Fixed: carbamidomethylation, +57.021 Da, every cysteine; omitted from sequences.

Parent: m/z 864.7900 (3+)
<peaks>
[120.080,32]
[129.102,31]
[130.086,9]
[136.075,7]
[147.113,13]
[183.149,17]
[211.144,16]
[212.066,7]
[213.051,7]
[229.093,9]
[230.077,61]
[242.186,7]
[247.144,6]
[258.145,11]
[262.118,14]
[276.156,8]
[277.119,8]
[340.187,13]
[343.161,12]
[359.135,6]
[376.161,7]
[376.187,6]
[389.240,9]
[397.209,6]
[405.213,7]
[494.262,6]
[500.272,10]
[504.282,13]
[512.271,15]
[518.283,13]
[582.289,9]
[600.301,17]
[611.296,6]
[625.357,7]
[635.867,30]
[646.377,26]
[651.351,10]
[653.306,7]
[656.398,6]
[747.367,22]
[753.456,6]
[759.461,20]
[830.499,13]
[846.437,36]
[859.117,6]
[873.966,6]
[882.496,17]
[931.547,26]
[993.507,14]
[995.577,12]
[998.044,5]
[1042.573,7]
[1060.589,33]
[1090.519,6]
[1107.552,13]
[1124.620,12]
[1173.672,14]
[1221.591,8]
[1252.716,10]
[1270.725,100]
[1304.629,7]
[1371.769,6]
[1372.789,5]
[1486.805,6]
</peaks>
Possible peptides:
* DNIKEFVFNNTPLETAIKEIEK - near certain, 99%
Mods: none
Theoretical neutral mass: 2591.3483 Da
Mass error: -0.0 ppm
Share of listed intensity explained: 89%
Backbone bonds with an ion: 19 of 21
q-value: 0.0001
Measured neutral mass: 2591.348 Da
Fragment assignments:
120.080,imm(F)
129.102,y1-H2O+
130.086,y1-NH3+
147.113,y1+
183.149,internal-PL-CO
211.144,internal-PL
212.066,b2-H2O+
213.051,b2-NH3+
229.093,internal-NN
230.077,b2+
242.186,internal-IK
247.144,internal-FV
258.145,y2-H2O+
262.118,internal-FN
276.156,y2+
277.119,internal-EF
340.187,internal-PLE
343.161,b3+
376.161,internal-FNN
376.187,internal-EFV
389.240,y3+
405.213,internal-KEF
500.272,y4-H2O+
504.282,internal-KEFV
512.271,internal-PLETA
518.283,y4+
582.289,b5-H2O+
600.301,b5+
611.296,b10++
625.357,internal-PLETAI
635.867,y11++
646.377,y5+
653.306,b11-NH3++
747.367,b6+
759.461,y6+
830.499,y7+
846.437,b7+
859.117,prec-NH3+++
873.966,y15++
931.547,y8+
993.507,b8+
1042.573,y9-H2O+
1060.589,y9+
1090.519,b9-NH3+
1107.552,b9+
1173.672,y10+
1221.591,b10+
1252.716,y11-H2O+
1270.725,y11+
1304.629,b11-H2O+
1371.769,y12+

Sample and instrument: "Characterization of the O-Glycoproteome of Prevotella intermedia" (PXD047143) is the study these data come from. Source species: Prevotella intermedia ATCC 25611 = DSM 20706. Sample details: strain: ATCC 25611. The proteins had been digested by trypsin. Instrument of acquisition: Orbitrap Fusion Lumos.